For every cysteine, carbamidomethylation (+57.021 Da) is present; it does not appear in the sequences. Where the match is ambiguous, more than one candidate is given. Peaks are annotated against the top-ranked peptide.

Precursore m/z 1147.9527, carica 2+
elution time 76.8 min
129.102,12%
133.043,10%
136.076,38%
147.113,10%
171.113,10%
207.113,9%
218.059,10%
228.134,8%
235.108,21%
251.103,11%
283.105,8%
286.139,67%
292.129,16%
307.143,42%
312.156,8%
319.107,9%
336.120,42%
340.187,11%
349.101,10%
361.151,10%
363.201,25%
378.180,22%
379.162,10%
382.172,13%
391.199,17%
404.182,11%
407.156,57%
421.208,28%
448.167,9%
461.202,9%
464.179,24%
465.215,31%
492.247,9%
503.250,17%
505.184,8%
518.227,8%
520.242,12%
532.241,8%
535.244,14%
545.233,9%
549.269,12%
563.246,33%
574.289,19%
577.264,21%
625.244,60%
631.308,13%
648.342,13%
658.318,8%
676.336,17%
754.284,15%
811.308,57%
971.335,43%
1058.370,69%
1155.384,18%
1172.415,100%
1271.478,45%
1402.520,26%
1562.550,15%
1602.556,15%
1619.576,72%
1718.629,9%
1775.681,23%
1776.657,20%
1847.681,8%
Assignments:
mz,ion
129.10,y1-H2O
133.04,Imm-C(cam)
136.08,Imm-Y
147.11,y1
171.11,b2
207.11,internal YA-CO
218.06,internal GC
228.13,internal AGV
235.11,internal YA
286.14,b3
292.13,internal YAG
307.14,y2
319.11,internal CSA
336.12,internal GDY
349.10,internal GCM
361.15,y3-NH3
378.18,y3
391.20,internal YAGV
407.16,internal GDYA
448.17,internal VGCM
465.22,y4
492.25,a5
520.24,b5
549.27,a6
577.26,b6
625.24,y5
658.32,b7-H2O
676.34,b7
754.28,y6
811.31,y7
971.34,y8
1058.37,y9
1155.38,y10-NH3
1172.42,y10
1271.48,y11
1402.52,y12
1562.55,y13
1602.56,y14-NH3
1619.58,y14
1718.63,y15
1775.68,y16
Plausible peptides:
#1 IGDYAGVGCMVNSCGECSACK [near certain, 99%]
Modifications: only the fixed ones
Monoisotopic mass: 2293.8894 Da
Precursor mass error: +0.6 ppm
Bond coverage: 18 of 20
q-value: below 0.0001
From protein: GroES-like protein (HCBAA847_0027, A0AAI8QFU9)
Location: 95-115
Neutral mass: 2293.891 Da
Order not fixed by the main ion series: I1-G2, Y4-A5

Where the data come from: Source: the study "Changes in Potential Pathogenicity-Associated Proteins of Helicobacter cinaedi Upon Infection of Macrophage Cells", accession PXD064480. Derived from Helicobacter cinaedi CCUG 18818 = ATCC BAA-847. The enzyme used for digestion was trypsin. Mass spectrometer used: Q Exactive HF.